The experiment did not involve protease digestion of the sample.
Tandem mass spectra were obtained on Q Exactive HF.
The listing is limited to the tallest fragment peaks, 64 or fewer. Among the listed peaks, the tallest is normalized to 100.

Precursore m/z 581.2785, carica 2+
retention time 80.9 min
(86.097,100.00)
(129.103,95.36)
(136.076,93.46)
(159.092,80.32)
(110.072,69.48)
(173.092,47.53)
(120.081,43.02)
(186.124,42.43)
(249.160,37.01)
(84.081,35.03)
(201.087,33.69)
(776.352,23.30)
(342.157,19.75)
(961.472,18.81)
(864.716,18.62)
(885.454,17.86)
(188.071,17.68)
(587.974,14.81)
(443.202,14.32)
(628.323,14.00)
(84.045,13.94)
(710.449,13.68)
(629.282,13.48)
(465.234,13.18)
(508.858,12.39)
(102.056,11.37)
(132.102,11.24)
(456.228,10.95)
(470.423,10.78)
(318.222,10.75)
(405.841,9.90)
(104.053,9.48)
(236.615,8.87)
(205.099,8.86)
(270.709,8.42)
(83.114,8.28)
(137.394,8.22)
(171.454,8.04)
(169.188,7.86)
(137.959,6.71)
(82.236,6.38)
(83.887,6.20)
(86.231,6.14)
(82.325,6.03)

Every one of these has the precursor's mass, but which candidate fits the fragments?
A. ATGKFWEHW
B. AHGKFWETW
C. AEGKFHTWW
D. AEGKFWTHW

Choose D, AEGKFWTHW.

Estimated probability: 0.99
Annotated peaks: 159.092 is immonium W, 110.072 is immonium H, 173.092 is a2, 120.081 is immonium F, 84.081 is immonium K-NH3, 201.087 is b2, 776.352 is y5, 342.157 is y2, 961.472 is y7, 443.202 is y3, 84.045 is immonium E-H2O, 629.282 is y4, 102.056 is immonium E, 205.099 is y1